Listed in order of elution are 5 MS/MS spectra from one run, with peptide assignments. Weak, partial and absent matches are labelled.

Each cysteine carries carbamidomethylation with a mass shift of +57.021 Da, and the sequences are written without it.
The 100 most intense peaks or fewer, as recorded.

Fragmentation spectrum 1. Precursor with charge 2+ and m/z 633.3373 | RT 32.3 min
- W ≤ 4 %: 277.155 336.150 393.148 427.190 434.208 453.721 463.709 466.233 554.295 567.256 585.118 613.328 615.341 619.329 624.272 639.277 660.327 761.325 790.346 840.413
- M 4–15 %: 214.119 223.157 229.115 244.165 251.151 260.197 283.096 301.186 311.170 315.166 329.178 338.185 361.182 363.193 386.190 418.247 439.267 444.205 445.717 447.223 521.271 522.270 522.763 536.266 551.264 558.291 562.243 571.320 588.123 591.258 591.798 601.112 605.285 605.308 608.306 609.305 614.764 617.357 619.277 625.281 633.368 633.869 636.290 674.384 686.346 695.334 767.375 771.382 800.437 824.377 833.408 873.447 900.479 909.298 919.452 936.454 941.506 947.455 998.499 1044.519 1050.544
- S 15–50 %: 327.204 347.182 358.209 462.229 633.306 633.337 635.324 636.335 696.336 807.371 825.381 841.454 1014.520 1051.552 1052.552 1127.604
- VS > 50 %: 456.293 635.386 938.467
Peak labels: no ion series assigned
Proposed peptide: no reliable match
Seems to contain ions of: NVIIESSYGGPK (2+, m/z 632.33): b_2 214.119, y_2 244.165, y_3 301.186, b_3 327.204, y_4 358.209, y_5 521.271, y_6 608.306, y_7 695.334, y_8 824.377, y_10 1050.544

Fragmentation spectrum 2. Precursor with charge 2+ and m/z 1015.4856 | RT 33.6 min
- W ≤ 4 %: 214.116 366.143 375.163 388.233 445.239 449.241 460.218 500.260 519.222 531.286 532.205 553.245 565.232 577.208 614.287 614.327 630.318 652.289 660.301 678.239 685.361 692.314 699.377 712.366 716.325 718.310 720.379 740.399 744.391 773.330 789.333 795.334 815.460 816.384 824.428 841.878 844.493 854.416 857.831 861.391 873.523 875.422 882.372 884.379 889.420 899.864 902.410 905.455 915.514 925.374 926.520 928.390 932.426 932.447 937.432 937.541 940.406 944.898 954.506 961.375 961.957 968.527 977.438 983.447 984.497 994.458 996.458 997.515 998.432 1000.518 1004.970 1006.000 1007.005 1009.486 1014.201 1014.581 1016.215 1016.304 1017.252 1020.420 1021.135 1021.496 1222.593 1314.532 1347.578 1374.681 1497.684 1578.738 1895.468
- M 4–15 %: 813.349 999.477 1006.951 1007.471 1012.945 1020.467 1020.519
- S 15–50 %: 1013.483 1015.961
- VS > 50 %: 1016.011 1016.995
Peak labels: no ion series assigned
Proposed peptide: not identified

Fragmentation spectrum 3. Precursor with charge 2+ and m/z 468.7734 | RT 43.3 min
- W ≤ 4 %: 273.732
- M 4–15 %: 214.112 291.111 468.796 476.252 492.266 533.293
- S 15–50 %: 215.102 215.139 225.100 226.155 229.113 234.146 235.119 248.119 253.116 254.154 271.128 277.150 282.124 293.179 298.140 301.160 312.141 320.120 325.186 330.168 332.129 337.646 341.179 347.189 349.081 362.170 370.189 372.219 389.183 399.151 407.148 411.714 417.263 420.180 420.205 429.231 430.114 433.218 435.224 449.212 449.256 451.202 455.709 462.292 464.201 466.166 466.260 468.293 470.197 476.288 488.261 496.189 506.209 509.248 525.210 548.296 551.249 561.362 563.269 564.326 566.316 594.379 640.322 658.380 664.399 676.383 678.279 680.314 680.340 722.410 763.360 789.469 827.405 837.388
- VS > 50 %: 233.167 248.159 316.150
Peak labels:
y_2	248.159
y_4	462.292
y_5	561.362
y_6	676.383
y_7	789.469
y_6-H2O	658.380
a_2	233.167
Proposed peptide: FLDVTLTK
Conf.: 85%
Close rivals: none of these, 15%

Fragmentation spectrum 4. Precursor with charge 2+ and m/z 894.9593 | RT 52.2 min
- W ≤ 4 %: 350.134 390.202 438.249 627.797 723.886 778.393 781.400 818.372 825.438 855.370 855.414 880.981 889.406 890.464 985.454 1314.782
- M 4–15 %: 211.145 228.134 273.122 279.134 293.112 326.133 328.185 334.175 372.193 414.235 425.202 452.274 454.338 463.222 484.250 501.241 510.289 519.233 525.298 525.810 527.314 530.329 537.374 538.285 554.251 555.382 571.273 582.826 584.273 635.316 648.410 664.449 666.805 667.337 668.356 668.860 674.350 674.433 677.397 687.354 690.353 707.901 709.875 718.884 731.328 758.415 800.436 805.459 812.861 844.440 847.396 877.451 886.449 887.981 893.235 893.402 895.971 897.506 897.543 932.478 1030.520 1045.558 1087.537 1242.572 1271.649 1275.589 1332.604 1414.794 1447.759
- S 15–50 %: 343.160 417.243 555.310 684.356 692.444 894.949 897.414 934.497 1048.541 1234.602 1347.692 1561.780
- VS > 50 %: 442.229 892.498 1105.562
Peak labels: no ion series assigned
Proposed peptide: no confident match

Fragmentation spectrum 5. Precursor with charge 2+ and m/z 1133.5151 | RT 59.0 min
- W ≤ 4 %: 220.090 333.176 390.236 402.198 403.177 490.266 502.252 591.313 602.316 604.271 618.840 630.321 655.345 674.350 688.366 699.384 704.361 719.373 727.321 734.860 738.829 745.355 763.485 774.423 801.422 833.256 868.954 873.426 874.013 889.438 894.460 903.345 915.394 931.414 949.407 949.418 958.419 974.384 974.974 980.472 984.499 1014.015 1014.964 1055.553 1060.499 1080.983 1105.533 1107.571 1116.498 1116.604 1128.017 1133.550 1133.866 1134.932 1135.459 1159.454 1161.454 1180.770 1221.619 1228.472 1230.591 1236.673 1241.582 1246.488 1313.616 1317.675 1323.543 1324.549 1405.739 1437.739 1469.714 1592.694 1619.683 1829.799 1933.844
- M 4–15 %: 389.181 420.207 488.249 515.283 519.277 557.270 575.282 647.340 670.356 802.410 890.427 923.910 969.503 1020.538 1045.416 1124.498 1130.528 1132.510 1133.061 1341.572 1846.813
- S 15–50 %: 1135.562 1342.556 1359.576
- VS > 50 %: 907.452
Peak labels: no ion series assigned
Proposed peptide: not identified

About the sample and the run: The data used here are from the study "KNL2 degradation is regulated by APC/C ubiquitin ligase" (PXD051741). This sample is of Arabidopsis thaliana origin. Experimental condition: extract: IgG bead affinity purification, in-gel tryptic digest. The enzyme used for digestion was trypsin. Recorded on maXis.